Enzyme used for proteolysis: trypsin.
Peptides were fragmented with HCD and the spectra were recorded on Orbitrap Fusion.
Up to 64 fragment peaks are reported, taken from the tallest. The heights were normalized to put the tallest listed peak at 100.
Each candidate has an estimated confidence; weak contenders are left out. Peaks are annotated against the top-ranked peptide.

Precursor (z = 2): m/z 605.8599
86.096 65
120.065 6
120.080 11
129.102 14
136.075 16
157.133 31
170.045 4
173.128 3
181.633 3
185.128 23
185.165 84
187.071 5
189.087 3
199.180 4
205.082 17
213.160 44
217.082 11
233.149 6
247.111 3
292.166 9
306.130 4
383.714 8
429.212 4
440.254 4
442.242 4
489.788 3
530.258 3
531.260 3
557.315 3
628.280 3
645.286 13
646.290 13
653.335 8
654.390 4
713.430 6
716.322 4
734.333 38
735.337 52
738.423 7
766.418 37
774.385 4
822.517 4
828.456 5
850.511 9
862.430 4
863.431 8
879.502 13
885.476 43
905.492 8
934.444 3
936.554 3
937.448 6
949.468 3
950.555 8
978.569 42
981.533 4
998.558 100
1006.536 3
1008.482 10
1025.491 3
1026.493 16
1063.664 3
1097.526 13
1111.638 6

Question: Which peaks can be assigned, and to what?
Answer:
120.07 → y1
233.15 → y2
713.43 → y6
828.46 → y7
885.48 → y8
998.56 → y9
1111.64 → y10
213.16 → b2
654.39 → b6
850.51 → b8
978.57 → b9
489.79 → b9++
981.53 → y9-NH3
185.17 → a2
822.52 → a8
442.24 → internal-LGDR
86.10 → immonium L/I

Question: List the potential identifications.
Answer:
- VILGDRPVQIT (very strong, 99%)

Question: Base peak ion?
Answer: Identity of m/z 998.558: y9 - the last 9 residues (LGDRPVQIT), charge 1+.

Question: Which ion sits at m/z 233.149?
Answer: That's y2 at m/z 233.149, in other words the last 2 residues (IT), charge 1+.

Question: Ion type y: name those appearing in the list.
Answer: y1, y2, y6, y7, y8, y9 and y10.

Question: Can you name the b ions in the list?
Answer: b2, b6, b8 and b9.